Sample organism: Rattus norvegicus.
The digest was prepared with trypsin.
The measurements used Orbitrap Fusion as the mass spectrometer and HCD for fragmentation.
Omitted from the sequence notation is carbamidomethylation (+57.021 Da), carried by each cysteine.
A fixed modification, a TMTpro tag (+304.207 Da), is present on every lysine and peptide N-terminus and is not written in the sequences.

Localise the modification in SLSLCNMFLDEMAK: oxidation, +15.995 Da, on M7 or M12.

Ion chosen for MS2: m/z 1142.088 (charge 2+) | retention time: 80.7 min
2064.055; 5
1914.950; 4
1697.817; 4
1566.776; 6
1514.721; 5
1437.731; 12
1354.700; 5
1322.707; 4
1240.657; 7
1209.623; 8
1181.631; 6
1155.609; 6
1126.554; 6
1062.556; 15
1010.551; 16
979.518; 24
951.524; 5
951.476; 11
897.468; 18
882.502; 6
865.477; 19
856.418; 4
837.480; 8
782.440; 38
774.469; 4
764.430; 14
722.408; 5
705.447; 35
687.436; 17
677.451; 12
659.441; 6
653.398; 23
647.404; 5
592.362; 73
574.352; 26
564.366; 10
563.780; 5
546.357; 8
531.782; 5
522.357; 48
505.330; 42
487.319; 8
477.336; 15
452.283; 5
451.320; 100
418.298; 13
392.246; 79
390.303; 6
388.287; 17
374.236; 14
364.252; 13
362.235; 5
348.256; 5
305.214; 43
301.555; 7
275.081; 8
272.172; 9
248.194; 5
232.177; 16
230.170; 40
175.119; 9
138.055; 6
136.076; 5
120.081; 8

The site turns out to be M7: SLSLCNM(+15.99)FLDEMAK. y3 at 653.398, y4 at 782.440 and y5 at 897.468 can be matched with the modification on M7, but not with it on M12.

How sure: 0.99
Peak labels: 120.081 is imm(F); 275.081 is internal-CN; 305.214 is cleaved tag; 364.252 is a1; 392.246 is b1; 451.320 is y1; 477.336 is a2; 487.319 is b2-18; 505.330 is b2; 522.357 is y2; 564.366 is a3; 574.352 is b3-18; 592.362 is b3; 653.398 is y3; 677.451 is a4; 687.436 is b4-18; 705.447 is b4; 764.430 is y4-18; 782.440 is y4; 837.480 is a5; 865.477 is b5; 897.468 is y5; 951.524 is a6; 979.518 is b6; 1010.551 is y6; 1062.556 is b7-64; 1126.554 is b7; 1209.623 is b8-64; 1240.657 is y8-64; 1322.707 is b9-64; 1354.700 is y9-64; 1437.731 is b10-64; 1514.721 is y10-64; 1566.776 is b11-64; 1697.817 is b12-64